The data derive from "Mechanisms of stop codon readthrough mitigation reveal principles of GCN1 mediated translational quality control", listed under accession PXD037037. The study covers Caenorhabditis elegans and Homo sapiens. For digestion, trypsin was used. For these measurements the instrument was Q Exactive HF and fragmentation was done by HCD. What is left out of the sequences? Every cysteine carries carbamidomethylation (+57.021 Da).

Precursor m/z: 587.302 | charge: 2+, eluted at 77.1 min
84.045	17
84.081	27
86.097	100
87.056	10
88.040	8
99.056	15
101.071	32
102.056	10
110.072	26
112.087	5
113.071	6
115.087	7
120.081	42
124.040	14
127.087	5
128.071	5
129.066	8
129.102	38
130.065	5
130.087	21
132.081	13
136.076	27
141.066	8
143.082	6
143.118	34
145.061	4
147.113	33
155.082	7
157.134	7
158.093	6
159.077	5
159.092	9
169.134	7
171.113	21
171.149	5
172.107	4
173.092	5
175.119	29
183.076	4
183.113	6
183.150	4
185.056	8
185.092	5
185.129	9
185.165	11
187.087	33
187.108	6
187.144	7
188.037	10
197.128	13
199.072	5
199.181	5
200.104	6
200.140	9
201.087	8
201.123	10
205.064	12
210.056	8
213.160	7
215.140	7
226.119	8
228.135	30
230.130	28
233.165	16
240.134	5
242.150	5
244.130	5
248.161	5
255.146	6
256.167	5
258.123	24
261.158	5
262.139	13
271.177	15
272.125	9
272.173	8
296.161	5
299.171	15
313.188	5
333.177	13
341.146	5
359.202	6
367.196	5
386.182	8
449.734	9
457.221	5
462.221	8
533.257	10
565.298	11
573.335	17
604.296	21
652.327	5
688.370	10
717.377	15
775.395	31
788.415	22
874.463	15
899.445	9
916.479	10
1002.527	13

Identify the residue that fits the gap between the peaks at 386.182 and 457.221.
The step is 71.039; alanine (A) has residue mass 71.037 and matches it.

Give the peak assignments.
84.045	imm(E-H2O)
84.081	imm(K-NH3)
86.097	imm(L/I)
88.040	imm(D)
101.071	imm(Q)
102.056	imm(E)
129.102	y1-H2O
130.087	y1-NH3
147.113	y1
159.092	imm(W)
230.130	a2
244.130	y2-H2O
256.167	AIA internal
258.123	b2
262.139	y2
272.125	AAE internal
313.188	QAI internal
333.177	y3
386.182	b3
449.734	y9-H2O 2+
457.221	b4
462.221	y4
533.257	y5
604.296	y6
717.377	y7
788.415	y8
899.445	y9-NH3
916.479	y9

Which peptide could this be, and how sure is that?
#1 AWQAIAAEADK | 0.99
Looks chimeric with: GLGAVSDTISPR (2+, m/z 586.82): b2 171.113, y1 175.119, b3 228.135, y2 272.173, b4 299.171, y3 359.202, y5 573.335, y7 775.395, y8 874.463, y10 1002.527